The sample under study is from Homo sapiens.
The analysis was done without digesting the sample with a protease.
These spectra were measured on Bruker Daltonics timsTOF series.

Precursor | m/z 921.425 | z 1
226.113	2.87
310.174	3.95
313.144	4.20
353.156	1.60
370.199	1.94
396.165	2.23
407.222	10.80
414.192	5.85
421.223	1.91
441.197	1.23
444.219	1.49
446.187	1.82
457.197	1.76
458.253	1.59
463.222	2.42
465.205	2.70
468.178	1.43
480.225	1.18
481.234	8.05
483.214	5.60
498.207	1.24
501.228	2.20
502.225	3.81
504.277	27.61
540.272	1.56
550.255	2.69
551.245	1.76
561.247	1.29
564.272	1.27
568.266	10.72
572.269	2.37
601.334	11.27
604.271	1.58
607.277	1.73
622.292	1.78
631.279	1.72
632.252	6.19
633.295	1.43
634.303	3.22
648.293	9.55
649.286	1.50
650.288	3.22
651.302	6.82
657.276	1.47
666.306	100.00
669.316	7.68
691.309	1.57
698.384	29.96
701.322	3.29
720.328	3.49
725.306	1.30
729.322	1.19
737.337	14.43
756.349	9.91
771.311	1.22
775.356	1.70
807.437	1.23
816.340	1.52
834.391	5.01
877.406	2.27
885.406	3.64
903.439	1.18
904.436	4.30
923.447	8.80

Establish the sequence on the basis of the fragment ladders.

The 1+ precursor at m/z 921.425 corresponds to a neutral mass of 920.418 Da.

y fragments, read from the C-terminus, starting with one water and one proton (19.018):
y 441.197: +422.179 = unidentified residues
y 666.306: +225.109 = possibly P + Q
y 737.337: +71.031 = A
y 834.391: +97.054 = P
Gap from the last y ion to MH+: 87.03 = S

Series: b; read from: N-terminus; start: a proton (1.007):
b 481.234: +480.227 = unidentified residues
b 568.266: +87.032 = S
b 669.316: +101.050 = T
b 756.349: +87.033 = S
From the last b ion up to MH+ less water: 147.07 = F

Result: SPA{225.109}STSF, incomplete where a mass is shown.

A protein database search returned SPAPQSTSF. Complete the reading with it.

PQ accounts for the 225.109 gap (calc. 225.111).
Whole peptide: calculated 920.424 Da, measured 920.418.

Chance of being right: 0.99
Interpreted peaks: 666.306 y6+ | 737.337 y7+ | 568.266 b6+ | 756.349 b8+ | 648.293 y6-H2O+ | 481.234 b5+ | 669.316 b7+ | 651.302 b7-H2O+ | 414.192 int. PQST | 834.391 y8+ | 313.144 int. PQS | 720.328 y7-NH3+ | 226.113 int. PQ | 550.255 b6-H2O+ | 463.222 b5-H2O+ | 501.228 int. PQSTS | 551.245 b6-NH3+ | 540.272 a6+ | 649.286 y6-NH3+ | 441.197 y4+